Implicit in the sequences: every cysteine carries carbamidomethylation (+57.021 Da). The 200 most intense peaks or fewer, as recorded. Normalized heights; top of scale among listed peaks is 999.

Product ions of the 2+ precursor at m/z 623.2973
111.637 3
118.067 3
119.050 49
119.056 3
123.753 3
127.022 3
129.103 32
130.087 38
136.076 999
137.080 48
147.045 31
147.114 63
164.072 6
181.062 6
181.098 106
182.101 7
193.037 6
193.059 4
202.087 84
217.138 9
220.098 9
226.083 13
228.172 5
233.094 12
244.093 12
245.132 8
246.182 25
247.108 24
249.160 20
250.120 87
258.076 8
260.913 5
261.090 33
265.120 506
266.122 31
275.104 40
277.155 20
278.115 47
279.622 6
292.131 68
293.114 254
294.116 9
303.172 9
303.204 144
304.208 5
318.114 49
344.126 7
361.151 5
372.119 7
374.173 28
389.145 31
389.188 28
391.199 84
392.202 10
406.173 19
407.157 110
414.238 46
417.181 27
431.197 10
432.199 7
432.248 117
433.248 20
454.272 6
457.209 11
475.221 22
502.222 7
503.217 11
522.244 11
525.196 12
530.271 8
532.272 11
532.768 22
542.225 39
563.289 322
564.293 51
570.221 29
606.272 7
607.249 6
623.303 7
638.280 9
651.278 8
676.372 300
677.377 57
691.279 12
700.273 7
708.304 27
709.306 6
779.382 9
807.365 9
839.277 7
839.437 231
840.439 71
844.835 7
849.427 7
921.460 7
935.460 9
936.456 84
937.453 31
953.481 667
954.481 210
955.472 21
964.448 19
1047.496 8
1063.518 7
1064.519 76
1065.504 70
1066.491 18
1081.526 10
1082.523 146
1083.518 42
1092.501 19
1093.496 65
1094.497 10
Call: YQ(deam)NYIMEGVK (0.98)
Modified residues: deamidation on Q2
Elemental formula: C56H84N12O18S
Precursor error: +4.3 ppm
Intensity explained: 84%
Cleavages seen: 9 of 9
From protein: E3 ubiquitin-protein ligase RNF114 (RNF114, Q9Y508)
Position in protein: 113-122
Protein's organism: Homo sapiens
Neutral mass: 1244.580 Da
Peak labels: 136.076 imm Y, 953.481 y8, 265.120 a2, 563.289 y5, 676.372 y6, 293.114 b2, 839.437 y7, 954.481 y8 isotope, 1082.523 y9, 303.204 y3, 432.248 y4, 407.157 b3, 250.120 int(NY-CO), 936.456 y8-NH3, 391.199 int(NYI), 1064.519 y9-H2O, 840.439 y7 isotope, 1065.504 y9-NH3, 147.114 y1, 677.377 y6 isotope, 564.293 y5 isotope, 318.114 int(MEG), 137.080 imm Y isotope, 278.115 int(NY), 414.238 y4-H2O, 1083.518 y9 isotope, 275.104 b2-H2O, 542.225 a4, 130.087 y1-NH3, 261.090 int(ME), 129.103 y1-H2O, 389.145 b3-H2O, 937.453 y8-NH3 isotope, 266.122 a2 isotope, 570.221 b4, 417.181 int(MEGV), 246.182 y2, 249.160 int(YI-CO), 433.248 y4 isotope, 277.155 int(YI), 244.093 int(Q(deam)N), 522.244 int(NYIM), 392.202 int(NYI) isotope, 431.197 int(IMEG), 294.116 b2 isotope, 217.138 int(IM-CO), 245.132 int(IM), 304.208 y3 isotope, 228.172 y2-H2O

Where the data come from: Organism(s): Homo sapiens. Cleavage enzyme: trypsin. Fragmentation was done with HCD.